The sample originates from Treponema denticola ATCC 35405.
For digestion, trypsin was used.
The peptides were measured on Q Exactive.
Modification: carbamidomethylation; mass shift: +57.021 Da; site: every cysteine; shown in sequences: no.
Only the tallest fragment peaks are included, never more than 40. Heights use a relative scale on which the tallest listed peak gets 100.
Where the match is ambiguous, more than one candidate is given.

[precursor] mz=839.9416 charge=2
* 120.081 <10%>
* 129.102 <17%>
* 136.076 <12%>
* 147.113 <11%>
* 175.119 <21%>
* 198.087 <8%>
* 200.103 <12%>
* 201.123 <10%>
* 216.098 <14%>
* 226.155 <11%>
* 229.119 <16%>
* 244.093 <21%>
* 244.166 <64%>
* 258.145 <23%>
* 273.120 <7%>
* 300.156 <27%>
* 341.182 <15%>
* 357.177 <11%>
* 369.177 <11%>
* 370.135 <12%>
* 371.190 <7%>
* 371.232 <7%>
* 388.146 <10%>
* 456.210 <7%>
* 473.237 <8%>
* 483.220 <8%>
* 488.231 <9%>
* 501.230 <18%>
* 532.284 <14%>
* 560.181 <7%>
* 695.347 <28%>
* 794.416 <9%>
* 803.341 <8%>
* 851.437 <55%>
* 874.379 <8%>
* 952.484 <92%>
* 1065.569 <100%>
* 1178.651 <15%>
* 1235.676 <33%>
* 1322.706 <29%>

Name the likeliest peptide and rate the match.
IDQSGIITGVYSNGVR - almost certain

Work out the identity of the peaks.
175.119  y1
532.284  y5
695.347  y6
794.416  y7
851.437  y8
952.484  y9
1065.569  y10
1178.651  y11
1235.676  y12
1322.706  y13
229.119  b2
357.177  b3
501.230  b5
483.220  b5-H2O
201.123  a2
473.237  a5
198.087  int(QS-H2O)
216.098  int(QS)
244.093  int(DQ)
258.145  int(SGI)
273.120  int(QSG)
371.232  int(SGII)
388.146  int(DQSG)
136.076  immonium Y